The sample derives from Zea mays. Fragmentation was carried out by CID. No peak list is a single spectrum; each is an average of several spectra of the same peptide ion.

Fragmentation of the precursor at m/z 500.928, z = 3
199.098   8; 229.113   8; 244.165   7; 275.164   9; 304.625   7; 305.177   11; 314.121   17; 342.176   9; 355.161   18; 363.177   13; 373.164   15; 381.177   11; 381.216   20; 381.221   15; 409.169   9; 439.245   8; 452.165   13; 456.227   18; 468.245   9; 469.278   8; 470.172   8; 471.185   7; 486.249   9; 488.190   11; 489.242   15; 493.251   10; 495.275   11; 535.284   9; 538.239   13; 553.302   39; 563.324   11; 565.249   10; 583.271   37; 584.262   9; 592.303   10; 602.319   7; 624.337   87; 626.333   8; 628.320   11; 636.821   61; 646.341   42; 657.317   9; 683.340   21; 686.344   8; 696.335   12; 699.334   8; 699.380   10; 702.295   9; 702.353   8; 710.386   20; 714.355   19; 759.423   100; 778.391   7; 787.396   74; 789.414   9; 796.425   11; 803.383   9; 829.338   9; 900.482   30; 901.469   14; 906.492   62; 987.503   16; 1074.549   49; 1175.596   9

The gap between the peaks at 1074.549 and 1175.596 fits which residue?
They sit 101.047 apart, and that matches threonine (T) (residue mass 101.048).

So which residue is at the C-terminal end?
Lysine (K)

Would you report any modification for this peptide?
Nope.

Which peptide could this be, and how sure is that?
* IDPTSSIYAATHPK [0.99]

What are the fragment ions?
b2 229.113, y2 244.165, internal PTSS 373.164, internal AATH 381.177, y3 381.221, internal PTSSI 486.249, y5-H2O 535.284, y5 553.302, b6-H2O 583.271, y6 624.337, y12-NH3^2 628.320, y12^2 636.821, b7-H2O 696.335, b7 714.355, y7 787.396, y8 900.482, y9 987.503, y10 1074.549, y11 1175.596

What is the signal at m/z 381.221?
Peak at m/z 381.221, assigned y3: the last 3 residues (HPK), charge 1+.